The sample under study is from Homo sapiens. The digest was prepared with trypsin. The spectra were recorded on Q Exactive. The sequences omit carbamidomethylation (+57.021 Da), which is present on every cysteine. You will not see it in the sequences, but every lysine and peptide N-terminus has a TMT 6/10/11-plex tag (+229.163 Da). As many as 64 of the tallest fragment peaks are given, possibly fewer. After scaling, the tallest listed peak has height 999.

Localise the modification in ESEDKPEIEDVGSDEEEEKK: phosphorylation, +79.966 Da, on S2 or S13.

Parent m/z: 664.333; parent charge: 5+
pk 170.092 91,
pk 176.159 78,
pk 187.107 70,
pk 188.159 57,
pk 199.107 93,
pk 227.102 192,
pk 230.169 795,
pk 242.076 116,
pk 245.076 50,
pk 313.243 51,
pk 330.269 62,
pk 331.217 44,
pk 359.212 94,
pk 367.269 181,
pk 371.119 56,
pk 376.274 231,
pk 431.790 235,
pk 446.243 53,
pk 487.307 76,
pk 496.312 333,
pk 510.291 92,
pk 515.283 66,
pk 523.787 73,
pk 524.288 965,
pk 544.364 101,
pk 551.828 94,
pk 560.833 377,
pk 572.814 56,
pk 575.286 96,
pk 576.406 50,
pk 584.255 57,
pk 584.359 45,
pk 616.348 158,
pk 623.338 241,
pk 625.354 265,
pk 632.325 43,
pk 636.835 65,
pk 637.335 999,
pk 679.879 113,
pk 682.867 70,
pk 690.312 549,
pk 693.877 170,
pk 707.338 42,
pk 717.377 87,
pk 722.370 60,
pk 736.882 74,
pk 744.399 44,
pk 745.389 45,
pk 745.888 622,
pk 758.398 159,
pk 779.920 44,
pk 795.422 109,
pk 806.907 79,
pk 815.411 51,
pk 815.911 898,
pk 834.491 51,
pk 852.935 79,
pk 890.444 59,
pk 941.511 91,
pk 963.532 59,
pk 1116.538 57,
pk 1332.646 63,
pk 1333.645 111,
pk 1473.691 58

There is a fit between b5++ at 524.288, b7++ at 637.335 and b10++ at 815.911 and S13, and none between b5++ at 524.288, b7++ at 637.335 and b10++ at 815.911 and S2. The modified residue is S13: ESEDKPEIEDVGS[Phospho]DEEEEKK.

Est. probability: 0.99
What each peak is:
199.107 int(PE-CO)
227.102 int(PE)
230.169 tag ion
245.076 int(ED)
359.212 b1
367.269 y2++
376.274 y1
431.790 y3++
446.243 b2
487.307 y4-H2O++
496.312 y4++
515.283 b5-H2O++
524.288 b5++
551.828 y5-H2O++
560.833 y5++
572.814 b6++
575.286 b3
584.255 int(PEIED)
584.359 int(KPE)
616.348 y6-H2O++
625.354 y6++
637.335 b7++
682.867 y7++
690.312 b4
693.877 b8++
717.377 y8-H3PO4++
745.389 int(EEEK)
745.888 y9-H3PO4++
758.398 b9++
795.422 y10-H3PO4++
806.907 b10-H2O++
815.911 b10++
852.935 y11-H3PO4++